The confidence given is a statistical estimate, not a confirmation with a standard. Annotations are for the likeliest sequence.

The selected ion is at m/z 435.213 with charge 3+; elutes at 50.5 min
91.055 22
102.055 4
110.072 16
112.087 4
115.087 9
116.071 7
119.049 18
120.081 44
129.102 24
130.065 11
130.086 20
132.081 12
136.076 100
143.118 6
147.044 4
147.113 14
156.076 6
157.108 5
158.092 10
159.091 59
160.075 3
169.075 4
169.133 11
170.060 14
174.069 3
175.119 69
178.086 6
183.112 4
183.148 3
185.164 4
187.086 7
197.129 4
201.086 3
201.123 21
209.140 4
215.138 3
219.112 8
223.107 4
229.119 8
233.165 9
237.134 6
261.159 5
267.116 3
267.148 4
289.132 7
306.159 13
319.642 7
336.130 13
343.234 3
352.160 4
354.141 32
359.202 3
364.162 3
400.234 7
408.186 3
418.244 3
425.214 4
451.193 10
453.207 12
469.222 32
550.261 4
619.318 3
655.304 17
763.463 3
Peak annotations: 175.119 y1 +R; 306.159 y2 +M; 469.222 y3 +Y; 655.304 y4 +W; 354.141 b3 +TDH; 453.207 b4 +V; 550.261 b5 +P; 157.108 y1-H2O; 158.092 y1-NH3; 289.132 y2-NH3; 319.642 y4-NH3(2+); 336.130 b3-H2O; 425.214 a4; 169.133 int. VP-CO; 197.129 int. VP; 209.140 int. HV-CO; 237.134 int. HV; 352.160 int. DHV; 110.072 imm(H); 112.087 imm(R-NH3); 136.076 imm(Y); 159.091 imm(W)
Candidate: TDHVPVWYMR, probability 0.99
Chemical formula: C60H86N16O15S; Share of listed intensity explained: 55%; Cleavages seen: 7 of 9; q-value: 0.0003; Protein match: Uroporphyrinogen decarboxylase (hemE, A0A0B6AD31); Protein positions: 19-28; Organism: Priestia megaterium; Neutral mass: 1302.617 Da; Residues the ladder does not order: T1-H3

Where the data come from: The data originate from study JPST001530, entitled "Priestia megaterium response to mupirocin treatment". Organism(s): Priestia megaterium NBRC 15308 = ATCC 14581. The study examines the expression of two isoleucyl-tRNA synthetase genes (ileS1, constitutive; ileS2, stress-induced and conferring mupirocin resistance) in Priestia megaterium. Cells were grown under control conditions and with mupirocin, and their proteomes were analysed. The sample: strain: NBRC 15308 (ATCC 14581). Proteins were digested with trypsin. Mass spectrometer used: Q Exactive.